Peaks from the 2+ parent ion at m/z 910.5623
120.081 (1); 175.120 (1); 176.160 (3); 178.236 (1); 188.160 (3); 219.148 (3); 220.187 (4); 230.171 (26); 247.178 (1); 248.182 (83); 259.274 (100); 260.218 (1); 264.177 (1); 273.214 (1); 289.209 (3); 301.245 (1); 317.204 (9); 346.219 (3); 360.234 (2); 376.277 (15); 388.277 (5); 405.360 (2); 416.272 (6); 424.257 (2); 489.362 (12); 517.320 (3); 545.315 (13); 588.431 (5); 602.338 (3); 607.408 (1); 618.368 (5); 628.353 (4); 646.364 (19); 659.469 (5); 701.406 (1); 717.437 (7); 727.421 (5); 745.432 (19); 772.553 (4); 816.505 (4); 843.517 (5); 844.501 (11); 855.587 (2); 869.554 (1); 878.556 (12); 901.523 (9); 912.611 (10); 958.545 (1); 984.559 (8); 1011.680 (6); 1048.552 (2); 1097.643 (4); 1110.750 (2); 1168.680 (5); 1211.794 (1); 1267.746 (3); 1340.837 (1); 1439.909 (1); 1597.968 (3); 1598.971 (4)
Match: (+229.16)-SVETVVGM(+15.99)LAVLK(+229.16)
Posterior probability: 0.90
Mods: a TMT 6/10/11-plex tag on the N-terminus, oxidation on M8 and a TMT 6/10/11-plex tag on K13
Molecular formula: C76[13C]8H148N16[15N]2O23S
Share of listed intensity explained: 51%
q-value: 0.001
Organism: Bacillus subtilis
Measured neutral mass: 1819.110 Da
Annotated peaks:
* 230.171 = intact tag
* 289.209 = a1
* 317.204 = b1
* 376.277 = y1
* 388.277 = a2
* 416.272 = b2
* 489.362 = y2
* 517.320 = a3
* 545.315 = b3
* 588.431 = y3
* 618.368 = a4
* 628.353 = b4-H2O
* 646.364 = b4
* 659.469 = y4
* 717.437 = a5
* 727.421 = b5-H2O
* 745.432 = b5
* 772.553 = y5
* 816.505 = a6
* 844.501 = b6
* 855.587 = y6-CH4SO
* 878.556 = prec-CH4SO++
* 901.523 = b7
* 912.611 = y7-CH4SO
* 984.559 = b8-CH4SO
* 1011.680 = y8-CH4SO
* 1048.552 = b8
* 1097.643 = b9-CH4SO
* 1110.750 = y9-CH4SO
* 1168.680 = b10-CH4SO
* 1211.794 = y10-CH4SO
* 1267.746 = b11-CH4SO
* 1340.837 = y11-CH4SO
* 1439.909 = y12-CH4SO

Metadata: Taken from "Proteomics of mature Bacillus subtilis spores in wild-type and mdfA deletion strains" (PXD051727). This sample is of Bacillus subtilis PY79 origin. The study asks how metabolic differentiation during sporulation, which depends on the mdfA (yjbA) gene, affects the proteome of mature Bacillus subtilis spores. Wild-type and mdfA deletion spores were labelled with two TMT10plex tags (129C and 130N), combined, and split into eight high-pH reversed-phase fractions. Conditions of this sample: strain: PY79; material: mature spores; extract: high pH reversed-phase peptide fraction; fraction: 8. Protein cleavage by trypsin. Mass spectrometer used: Orbitrap Fusion.